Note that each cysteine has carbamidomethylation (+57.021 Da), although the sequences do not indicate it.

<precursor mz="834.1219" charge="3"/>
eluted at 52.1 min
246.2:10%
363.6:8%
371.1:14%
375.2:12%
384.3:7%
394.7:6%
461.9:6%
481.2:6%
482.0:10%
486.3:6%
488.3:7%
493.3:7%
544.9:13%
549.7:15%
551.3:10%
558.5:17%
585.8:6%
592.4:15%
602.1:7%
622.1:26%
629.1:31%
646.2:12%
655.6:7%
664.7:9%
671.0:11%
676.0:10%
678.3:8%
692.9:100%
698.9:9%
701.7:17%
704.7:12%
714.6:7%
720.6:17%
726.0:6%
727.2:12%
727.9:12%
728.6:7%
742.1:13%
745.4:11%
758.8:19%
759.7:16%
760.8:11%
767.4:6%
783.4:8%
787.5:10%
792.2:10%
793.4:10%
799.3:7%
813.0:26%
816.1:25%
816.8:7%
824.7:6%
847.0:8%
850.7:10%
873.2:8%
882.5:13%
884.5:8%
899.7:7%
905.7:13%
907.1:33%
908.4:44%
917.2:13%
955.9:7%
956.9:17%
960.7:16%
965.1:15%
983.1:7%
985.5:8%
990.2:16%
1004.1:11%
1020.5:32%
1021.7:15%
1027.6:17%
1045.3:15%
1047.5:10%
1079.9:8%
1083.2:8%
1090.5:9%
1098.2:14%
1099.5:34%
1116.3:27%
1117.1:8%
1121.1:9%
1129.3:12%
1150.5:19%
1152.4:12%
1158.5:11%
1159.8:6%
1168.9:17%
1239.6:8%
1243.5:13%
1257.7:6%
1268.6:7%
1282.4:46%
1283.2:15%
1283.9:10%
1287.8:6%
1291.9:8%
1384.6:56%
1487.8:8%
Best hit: FLNTLTNLGAAPEPNLTVLWSTK 0.90
PTMs: none; Formula: C115H182N28O34; Matched intensity: 24%; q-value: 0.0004; Protein match: Formate acetyltransferase (C8U37_10827, A0A2T5IKY9); Organism: Trichococcus patagoniensis; Observed mass: 2499.344 Da; Residues whose order the peaks leave open: F1-N3, T4-L5, N7-L8, G9-A10, P12-E13, N15-T17, V18-K23
Explained peaks: 375.2 -> b3, 549.7 -> b11-H2O^2, 692.9 -> y12^2, 720.6 -> b14^2, 783.4 -> y15-H2O^2, 792.2 -> y15^2, 884.5 -> b17^2, 905.7 -> y17^2, 917.2 -> b8, 956.9 -> y18^2, 1045.3 -> b10, 1116.3 -> b11, 1117.1 -> b11 13C, 1158.5 -> y10, 1384.6 -> y12

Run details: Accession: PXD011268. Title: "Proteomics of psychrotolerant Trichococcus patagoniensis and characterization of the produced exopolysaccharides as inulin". The biological material was derived from Trichococcus patagoniensis. Sample conditions: strain: DSM 18806T; material: cells; treatment: growth at 30 °C; extract: French press lysate, in-gel tryptic digest; fraction: gel slice b. Proteins were subjected to digestion with trypsin. Instrument: LTQ Orbitrap; fragmentation: CID. Expect fragment mass errors of up to 0.5 m/z.